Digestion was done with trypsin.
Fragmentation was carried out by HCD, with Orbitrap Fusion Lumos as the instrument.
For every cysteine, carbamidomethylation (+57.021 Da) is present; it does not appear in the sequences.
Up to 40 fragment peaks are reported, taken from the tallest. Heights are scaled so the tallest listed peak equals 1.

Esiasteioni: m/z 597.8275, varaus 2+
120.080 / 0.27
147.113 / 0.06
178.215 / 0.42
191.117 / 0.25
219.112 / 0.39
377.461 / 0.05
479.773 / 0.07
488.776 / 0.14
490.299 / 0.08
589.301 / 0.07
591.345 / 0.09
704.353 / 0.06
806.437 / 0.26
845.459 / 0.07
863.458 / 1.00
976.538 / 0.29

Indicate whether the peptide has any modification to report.
Yes. What should be reported: a diglycine remnant of ubiquitin on K9.

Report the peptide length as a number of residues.
Length: 10 residues.

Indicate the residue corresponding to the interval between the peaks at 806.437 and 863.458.
The peaks are 57.021 apart, matching glycine (G) with residue mass 57.021.

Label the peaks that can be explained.
863.458 y7+, 219.112 b2+, 976.538 y8+, 120.080 immonium F, 806.437 y6+, 191.117 a2+, 488.776 y8++, 591.345 y4+, 490.299 y3+, 479.773 y8-H2O++, 147.113 y1+

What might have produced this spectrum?
FAIGSQTTK(+114.04)K - high

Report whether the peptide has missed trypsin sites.
No missed cleavages.

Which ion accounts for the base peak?
m/z 863.458, ion y7+, the last 7 residues (GSQTTKK), charge 1+.